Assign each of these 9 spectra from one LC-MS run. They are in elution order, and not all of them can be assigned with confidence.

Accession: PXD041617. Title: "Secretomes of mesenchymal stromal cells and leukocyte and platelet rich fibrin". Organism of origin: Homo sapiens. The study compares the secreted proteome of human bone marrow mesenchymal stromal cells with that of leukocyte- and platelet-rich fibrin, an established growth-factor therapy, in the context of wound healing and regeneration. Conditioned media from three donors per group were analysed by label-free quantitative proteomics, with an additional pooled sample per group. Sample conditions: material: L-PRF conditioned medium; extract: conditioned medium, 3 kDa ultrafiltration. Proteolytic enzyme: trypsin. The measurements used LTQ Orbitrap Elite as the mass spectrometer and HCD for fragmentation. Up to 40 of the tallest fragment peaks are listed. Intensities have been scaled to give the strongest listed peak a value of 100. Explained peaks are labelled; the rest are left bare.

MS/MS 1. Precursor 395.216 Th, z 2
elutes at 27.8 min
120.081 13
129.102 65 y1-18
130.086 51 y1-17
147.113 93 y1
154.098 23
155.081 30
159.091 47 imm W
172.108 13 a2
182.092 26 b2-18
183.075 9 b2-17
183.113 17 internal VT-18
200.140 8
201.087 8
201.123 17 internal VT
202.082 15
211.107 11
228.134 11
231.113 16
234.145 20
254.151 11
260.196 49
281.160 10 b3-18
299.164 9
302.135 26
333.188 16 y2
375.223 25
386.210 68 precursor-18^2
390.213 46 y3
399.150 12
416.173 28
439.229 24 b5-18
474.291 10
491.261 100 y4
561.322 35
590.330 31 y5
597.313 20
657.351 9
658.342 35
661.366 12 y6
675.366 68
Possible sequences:
1. QAVTGWK (99%)
Elemental formula: C36H56N10O10 | Intensity explained: 57% | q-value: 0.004

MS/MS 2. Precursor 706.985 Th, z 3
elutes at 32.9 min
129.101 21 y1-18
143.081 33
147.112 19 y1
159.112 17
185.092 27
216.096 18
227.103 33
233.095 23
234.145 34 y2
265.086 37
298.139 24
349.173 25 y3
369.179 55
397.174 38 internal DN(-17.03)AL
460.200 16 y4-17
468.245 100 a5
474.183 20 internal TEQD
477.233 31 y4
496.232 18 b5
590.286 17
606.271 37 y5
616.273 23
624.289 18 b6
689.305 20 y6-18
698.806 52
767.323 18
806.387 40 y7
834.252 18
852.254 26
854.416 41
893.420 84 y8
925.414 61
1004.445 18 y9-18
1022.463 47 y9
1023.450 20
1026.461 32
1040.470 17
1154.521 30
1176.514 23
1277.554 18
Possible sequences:
1. VDN(-17.03)ALQSGNSQESVTEQDSK (50%)
2. VDNALQ(-17.03)SGNSQESVTEQDSK (5%)
3. VDNALQSGN(-17.03)SQESVTEQDSK (5%)

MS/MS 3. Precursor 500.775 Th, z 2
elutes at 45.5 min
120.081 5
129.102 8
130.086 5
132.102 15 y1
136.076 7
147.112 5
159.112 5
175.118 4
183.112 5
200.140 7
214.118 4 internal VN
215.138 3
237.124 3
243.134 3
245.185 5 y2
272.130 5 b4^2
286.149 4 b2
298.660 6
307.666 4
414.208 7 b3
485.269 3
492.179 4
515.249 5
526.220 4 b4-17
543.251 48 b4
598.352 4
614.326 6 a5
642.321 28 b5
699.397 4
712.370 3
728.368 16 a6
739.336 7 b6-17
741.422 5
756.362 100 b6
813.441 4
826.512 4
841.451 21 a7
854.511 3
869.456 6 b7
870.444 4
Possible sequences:
1. REQEVNIL (99%)
Elemental formula: C42H73N13O15 | Intensity explained: 71% | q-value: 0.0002

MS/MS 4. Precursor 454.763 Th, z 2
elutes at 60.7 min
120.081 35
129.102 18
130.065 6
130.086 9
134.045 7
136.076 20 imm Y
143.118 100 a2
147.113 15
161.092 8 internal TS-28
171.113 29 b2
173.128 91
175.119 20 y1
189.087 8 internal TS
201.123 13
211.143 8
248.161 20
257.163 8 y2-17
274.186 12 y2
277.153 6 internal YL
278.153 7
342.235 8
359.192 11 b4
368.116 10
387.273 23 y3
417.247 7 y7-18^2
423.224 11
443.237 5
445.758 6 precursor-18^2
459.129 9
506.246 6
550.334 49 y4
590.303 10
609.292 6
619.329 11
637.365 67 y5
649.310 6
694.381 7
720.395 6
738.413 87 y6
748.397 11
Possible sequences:
1. GLTSYLVR (99%)
Elemental formula: C41H69N11O12 | Intensity explained: 58% | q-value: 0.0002

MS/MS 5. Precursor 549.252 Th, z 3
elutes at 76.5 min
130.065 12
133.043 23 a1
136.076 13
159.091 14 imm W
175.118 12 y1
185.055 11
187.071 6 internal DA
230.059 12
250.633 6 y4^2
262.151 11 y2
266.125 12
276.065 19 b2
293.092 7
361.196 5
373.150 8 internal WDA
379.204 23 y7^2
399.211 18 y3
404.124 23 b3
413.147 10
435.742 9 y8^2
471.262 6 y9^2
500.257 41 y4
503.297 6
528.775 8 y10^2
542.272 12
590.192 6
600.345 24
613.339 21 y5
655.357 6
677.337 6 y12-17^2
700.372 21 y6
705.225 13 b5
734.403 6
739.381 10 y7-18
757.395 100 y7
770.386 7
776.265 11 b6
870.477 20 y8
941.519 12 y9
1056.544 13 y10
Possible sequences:
1. C(+57.02)DQWDALGSLTHSR (99%)
Elemental formula: C68H104N22O24S | Intensity explained: 75% | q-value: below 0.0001

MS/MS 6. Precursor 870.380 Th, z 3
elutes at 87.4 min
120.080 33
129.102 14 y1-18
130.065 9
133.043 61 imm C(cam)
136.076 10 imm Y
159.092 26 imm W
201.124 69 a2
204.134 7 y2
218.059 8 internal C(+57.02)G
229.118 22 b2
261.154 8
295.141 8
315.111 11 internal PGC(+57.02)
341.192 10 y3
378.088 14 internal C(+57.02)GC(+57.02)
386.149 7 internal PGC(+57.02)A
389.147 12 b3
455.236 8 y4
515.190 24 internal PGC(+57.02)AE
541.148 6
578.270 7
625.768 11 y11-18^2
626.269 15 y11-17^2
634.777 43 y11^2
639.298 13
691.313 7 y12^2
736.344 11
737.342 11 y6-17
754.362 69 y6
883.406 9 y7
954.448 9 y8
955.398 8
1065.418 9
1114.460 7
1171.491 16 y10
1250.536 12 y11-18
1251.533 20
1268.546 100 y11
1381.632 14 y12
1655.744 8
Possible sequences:
1. DLC(+57.02)GC(+57.02)YSVSSVLPGC(+57.02)AEPW(+15.99)NHGK (60%)
2. DLC(+57.02)GC(+57.02)YSVSSVLPGC(+57.02)AEP(+15.99)WNHGK (15%)

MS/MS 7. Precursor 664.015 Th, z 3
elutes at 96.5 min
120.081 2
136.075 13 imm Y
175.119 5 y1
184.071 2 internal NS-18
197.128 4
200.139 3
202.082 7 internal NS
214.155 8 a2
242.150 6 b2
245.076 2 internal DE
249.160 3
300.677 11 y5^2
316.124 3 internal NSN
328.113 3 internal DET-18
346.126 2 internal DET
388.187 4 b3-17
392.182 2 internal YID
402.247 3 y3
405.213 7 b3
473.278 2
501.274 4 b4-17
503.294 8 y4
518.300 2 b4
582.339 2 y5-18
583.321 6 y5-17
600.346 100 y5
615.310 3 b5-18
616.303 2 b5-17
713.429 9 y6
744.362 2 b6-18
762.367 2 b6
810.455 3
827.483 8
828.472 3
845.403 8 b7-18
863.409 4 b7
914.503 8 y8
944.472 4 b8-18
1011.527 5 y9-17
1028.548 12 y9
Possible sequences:
1. QLYIDETVNSNIPTNLR (99%)
Elemental formula: C86H140N24O30 | Intensity explained: 90% | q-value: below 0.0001

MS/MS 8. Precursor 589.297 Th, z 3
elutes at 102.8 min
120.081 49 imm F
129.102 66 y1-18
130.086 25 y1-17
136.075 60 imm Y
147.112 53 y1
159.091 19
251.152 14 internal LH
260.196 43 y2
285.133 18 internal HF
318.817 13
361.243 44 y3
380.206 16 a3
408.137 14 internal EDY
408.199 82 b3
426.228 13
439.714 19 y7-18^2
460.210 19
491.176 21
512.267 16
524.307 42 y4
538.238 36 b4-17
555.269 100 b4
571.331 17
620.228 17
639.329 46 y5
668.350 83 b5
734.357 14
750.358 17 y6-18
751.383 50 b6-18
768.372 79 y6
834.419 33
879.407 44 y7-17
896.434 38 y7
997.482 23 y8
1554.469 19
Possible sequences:
1. (+43.01)-NLHFLTTQEDYTLK (80%)

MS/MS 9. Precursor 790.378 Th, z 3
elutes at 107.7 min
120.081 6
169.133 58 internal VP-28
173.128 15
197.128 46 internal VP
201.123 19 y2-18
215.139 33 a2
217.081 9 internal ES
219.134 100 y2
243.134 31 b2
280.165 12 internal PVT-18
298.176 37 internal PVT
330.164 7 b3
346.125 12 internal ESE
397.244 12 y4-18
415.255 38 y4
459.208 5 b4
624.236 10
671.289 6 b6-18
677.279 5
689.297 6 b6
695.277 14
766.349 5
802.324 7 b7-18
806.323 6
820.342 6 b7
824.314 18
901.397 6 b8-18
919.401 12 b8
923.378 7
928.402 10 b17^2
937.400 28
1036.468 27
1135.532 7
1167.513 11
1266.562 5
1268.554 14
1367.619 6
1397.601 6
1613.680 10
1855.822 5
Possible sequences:
1. LESEETMVLEAHDAQGDVPVTV (90%)
Elemental formula: C100H161N25O39S | Intensity explained: 69% | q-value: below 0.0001